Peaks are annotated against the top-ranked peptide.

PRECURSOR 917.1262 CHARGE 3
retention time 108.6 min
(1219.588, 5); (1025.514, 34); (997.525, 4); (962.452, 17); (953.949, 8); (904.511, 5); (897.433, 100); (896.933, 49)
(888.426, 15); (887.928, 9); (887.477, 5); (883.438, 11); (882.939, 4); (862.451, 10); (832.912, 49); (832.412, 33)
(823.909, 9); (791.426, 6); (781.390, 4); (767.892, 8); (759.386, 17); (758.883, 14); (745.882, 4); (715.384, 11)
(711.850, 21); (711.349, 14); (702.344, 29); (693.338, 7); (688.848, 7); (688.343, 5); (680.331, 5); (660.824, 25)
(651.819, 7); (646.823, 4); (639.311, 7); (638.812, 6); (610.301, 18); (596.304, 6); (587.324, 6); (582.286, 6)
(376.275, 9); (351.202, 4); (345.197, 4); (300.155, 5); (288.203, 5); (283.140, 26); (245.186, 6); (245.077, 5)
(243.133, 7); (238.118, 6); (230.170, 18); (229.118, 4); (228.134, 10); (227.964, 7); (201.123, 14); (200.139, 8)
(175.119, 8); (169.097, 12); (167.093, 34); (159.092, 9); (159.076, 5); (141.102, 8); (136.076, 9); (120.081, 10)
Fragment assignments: y2 at 245.186; b1 at 345.197; b3 at 587.324; b4 at 715.384; b5 at 862.451; b6 at 1025.514; b7 at 1219.588; b7 2+ at 610.301; b8 2+ at 660.824; b9 2+ at 711.349; b10 2+ at 767.892; b11 2+ at 832.412; b12 2+ at 896.933; b13 2+ at 962.452; b8-H2O 2+ at 651.819; b9-H2O 2+ at 702.344; b10-H2O 2+ at 758.883; b12-H2O 2+ at 887.928; b12-NH3 2+ at 888.426; b13-NH3 2+ at 953.949; a6 at 997.525; internal-PA-CO at 141.102; internal-PA at 169.097; internal-NI-CO at 200.139; internal-DL-CO at 201.123; internal-NI at 228.134; internal-DL at 229.118; internal-IE at 243.133; internal-PAN at 283.140; internal-IAD at 300.155; internal-PANIAD at 582.286; imm. F at 120.081; imm. Y at 136.076; whole tag at 230.170; b9 2+ isotope at 711.850; b10-H2O 2+ isotope at 759.386; b11 2+ isotope at 832.912; b12 2+ isotope at 897.433
Sequences that fit:
#1 (tmt)-DIEQFYH(cam)TTIEEMPANIADLI - 0.90
Mods: a TMT 6/10/11-plex tag on the N-terminus and carbamidomethylation on H7; Chemical formula: C120[13C]4H190N27[15N]O40S; Cleavages seen: 13 of 20; Measured neutral mass: 2748.357 Da

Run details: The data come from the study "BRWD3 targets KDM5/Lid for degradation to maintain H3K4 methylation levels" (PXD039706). Sample source (organism): Drosophila melanogaster. The study asks how the Cul4-DDB1 substrate receptor BRWD3 controls H3K4 methylation in Drosophila. Anti-HA immunoprecipitates from embryos expressing BRWD3-HA and from Oregon-R control embryos (three biological replicates each) were TMT-labelled, pooled and analysed together to find BRWD3 interactors. Recorded for this sample: material: embryos; time: 18-24 h after egg laying; extract: anti-HA immunoprecipitation; mixed conditions: BRWD3-HA IP and Oregon-R control IP, 3 replicates each. Proteolysis: trypsin. Spectra were recorded on Orbitrap Fusion using HCD fragmentation.